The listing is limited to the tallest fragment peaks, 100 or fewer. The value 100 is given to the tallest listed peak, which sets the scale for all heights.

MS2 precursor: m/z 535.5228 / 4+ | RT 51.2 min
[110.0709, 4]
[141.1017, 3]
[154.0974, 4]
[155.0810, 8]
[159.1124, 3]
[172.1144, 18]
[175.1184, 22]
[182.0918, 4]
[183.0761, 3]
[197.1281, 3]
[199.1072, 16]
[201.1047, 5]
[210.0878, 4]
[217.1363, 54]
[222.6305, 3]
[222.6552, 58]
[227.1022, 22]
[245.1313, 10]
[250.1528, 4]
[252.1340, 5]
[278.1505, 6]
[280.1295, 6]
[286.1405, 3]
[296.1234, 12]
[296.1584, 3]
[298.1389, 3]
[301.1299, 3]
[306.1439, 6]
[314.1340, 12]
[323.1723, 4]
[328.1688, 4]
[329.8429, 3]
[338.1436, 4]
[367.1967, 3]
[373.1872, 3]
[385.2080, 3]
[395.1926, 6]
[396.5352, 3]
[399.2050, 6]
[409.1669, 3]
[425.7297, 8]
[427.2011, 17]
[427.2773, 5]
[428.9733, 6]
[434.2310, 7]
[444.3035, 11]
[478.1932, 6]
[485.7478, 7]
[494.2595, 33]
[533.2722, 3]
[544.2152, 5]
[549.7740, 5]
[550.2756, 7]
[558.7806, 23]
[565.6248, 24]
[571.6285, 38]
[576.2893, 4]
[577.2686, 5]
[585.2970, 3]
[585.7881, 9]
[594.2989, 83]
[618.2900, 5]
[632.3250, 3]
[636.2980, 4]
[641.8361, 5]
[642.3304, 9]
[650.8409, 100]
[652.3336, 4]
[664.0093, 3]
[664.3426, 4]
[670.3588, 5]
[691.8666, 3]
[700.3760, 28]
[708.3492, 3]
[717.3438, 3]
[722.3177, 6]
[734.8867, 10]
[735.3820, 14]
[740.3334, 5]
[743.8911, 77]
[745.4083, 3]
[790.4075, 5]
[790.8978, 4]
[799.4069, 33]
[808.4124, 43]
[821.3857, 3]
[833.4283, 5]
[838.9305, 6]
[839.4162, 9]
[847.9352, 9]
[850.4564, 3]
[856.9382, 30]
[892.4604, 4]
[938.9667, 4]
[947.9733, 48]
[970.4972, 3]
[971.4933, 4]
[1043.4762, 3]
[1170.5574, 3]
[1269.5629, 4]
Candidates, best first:
1. MLQ[Ammonia-loss]APESVLAEHYQDLRR, probability 0.75
Precursor neutral mass: 2138.062 Da
Ions assigned: 175.12 y1 +R, 444.30 y3 +LR, 222.66 y3^2, 850.46 y6 +YQD, 425.73 y6^2, 494.26 y7^2 +H, 329.84 y7^3, 558.78 y8^2 +E, 594.30 y9^2 +A, 396.54 y9^3, 650.84 y10^2 +L, 434.23 y10^3, 700.38 y11^2 +V, 743.89 y12^2 +S, 808.41 y13^2 +E, 856.94 y14^2 +P, 571.63 y14^3, 892.46 y15^2 +A, 947.97 y16^2 +Q[Ammonia-loss], 245.13 b2 +ML, 427.20 b4 +Q[Ammonia-loss]A, 740.33 b7 +PES, 427.28 y3-17, 670.36 y5-17, 833.43 y6-17, 485.75 y7-17^2, 549.77 y8-18^2, 1170.56 y9-17, 585.30 y9-18^2, 585.79 y9-17^2, 641.84 y10-18^2, 642.33 y10-17^2, 691.87 y11-17^2, 734.89 y12-18^2, 735.38 y12-17^2, 799.41 y13-18^2, 847.94 y14-18^2, 938.97 y16-18^2, 722.32 b7-18, 821.39 b8-18, 217.14 a2, 328.17 a3, 399.21 a4, 155.08 Q[Ammonia-loss]A-28 internal, 183.08 Q[Ammonia-loss]A internal, 199.11 PE-28 internal, 227.10 PE internal, 280.13 Q[Ammonia-loss]AP internal, 296.12 PES-18 internal, 296.16 LQ[Ammonia-loss]A internal, 298.14 APE internal, 301.13 HY internal, 314.13 PES internal, 338.14 AEH internal, 544.22 HYQD internal, 110.07 Imm-H, 550.28 y8-18^2 M+1

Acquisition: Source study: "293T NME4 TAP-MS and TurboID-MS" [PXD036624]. The sample originates from Homo sapiens. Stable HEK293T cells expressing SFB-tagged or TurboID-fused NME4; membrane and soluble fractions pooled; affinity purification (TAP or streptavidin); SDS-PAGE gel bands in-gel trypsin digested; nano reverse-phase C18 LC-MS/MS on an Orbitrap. Recorded for this sample: strain: HEK293T; material: cells; treatment: bait: NME4. Digestion enzyme: trypsin. Mass spectrometer: Q Exactive HF. Fragmentation method: HCD.